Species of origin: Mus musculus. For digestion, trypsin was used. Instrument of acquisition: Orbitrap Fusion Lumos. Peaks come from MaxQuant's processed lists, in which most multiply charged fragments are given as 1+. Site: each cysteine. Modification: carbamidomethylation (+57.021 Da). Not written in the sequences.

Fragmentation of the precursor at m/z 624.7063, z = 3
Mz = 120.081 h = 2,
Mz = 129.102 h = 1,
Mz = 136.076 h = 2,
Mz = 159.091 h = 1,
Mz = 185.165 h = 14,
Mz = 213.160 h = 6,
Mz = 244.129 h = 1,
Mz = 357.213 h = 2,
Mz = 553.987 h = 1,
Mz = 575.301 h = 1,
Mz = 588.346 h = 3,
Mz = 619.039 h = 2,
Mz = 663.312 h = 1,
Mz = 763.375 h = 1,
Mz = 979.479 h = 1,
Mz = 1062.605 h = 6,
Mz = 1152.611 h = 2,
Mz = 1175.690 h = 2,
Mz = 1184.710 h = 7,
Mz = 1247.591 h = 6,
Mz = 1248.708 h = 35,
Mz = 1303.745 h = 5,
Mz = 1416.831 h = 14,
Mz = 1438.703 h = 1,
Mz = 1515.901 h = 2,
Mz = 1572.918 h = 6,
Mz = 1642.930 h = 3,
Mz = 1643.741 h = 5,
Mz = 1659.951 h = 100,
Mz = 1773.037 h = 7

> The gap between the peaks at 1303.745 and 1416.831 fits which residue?
The gap amounts to 113.086; the matching residue is leucine or isoleucine (L/I) at residue mass 113.084.

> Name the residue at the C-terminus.
Arginine, written R.

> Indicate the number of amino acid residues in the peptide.
Peptide length = 17 residues.

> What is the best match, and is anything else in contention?
VISGVLQLGNIAFKKER
Match confidence: almost certain, 99%
Close rivals: none

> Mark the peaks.
imm. F (120.081), a2 (185.165), b2 (213.160), int(SGV) (244.129), b4 (357.213), y15+++ (553.987), y10++ (588.346), y9 (1062.605), y10 (1175.690), y11 (1303.745), y12 (1416.831), y13 (1515.901), y14 (1572.918), y15-NH3 (1642.930), y15 (1659.951), y16 (1773.037)